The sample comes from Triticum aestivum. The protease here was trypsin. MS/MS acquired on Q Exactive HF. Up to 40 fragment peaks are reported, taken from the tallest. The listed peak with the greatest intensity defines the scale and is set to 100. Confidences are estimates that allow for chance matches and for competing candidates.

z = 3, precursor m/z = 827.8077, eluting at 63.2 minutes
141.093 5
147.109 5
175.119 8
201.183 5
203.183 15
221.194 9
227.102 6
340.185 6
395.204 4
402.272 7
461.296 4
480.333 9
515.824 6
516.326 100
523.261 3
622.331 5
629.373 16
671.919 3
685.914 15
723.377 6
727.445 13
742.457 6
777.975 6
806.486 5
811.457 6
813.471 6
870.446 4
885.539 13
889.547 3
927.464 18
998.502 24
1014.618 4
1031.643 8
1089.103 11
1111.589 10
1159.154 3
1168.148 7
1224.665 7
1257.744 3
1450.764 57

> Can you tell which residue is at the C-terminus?
The residue is arginine (R).

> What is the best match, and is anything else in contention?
{"IK[iTRAQ8plex]TRLDPELIAGFTVQYGR": 0.99}

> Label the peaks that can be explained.
y1 at 175.119; int. PE at 227.102; int. PEL at 340.185; y3 at 395.204; b4²⁺ at 402.272; b6²⁺ at 516.326; y4 at 523.261; y5 at 622.331; b8²⁺ at 629.373; b9²⁺ at 685.914; y6 at 723.377; b10²⁺ at 742.457; b11²⁺ at 777.975; b12²⁺ at 806.486; y7 at 870.446; y8 at 927.464; y9 at 998.502; b6-NH3 at 1014.618; b6 at 1031.643; y10 at 1111.589; y11 at 1224.665; b8 at 1257.744; y13 at 1450.764

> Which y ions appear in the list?
y1, y3, y4, y5, y6, y7, y8, y9, y10, y11 and y13.

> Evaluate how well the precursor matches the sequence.
The calculated m/z is 827.8092, so the error is -1.8 ppm.

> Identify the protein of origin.
ATP synthase delta chain, chloroplastic (LOC123145464, A0A3B6QKZ9), residues 202 to 220 (other genes whose proteins hold it: 2).

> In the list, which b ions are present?
b4, b6, b8, b9, b10, b11 and b12.